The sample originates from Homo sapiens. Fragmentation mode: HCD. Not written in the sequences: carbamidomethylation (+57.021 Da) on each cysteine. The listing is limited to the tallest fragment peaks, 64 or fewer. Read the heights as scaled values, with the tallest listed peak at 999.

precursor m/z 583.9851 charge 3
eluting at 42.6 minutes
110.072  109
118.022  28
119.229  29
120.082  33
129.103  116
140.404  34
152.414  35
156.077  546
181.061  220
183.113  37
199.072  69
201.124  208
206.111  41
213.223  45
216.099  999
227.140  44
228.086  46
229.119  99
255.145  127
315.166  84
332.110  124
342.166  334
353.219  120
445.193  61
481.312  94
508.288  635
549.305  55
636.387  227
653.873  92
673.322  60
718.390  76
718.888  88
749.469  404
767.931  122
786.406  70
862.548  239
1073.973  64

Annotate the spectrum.
mz,ion
156.077,y1 +H
255.145,y2 +V
508.288,y5 +PGV
636.387,y6 +K
749.469,y7 +L
862.548,y8 +I
653.873,y12²⁺
718.390,y13²⁺ +E
767.931,y14²⁺ +V
216.099,b2 +SQ
315.166,b3 +V
199.072,b2-NH3
201.124,int. VE-CO
229.119,int. VE
332.110,int. TDD
353.219,int. PGVV
445.193,int. VETD
110.072,Imm-H
718.888,y13²⁺ iso1

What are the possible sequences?
SQVETDDLILKPGVVH
Posterior probability: 0.99
Alternatives: -

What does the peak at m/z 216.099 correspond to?
The signal at m/z 216.099 is annotated b2: the first 2 residues (SQ), charge 1+.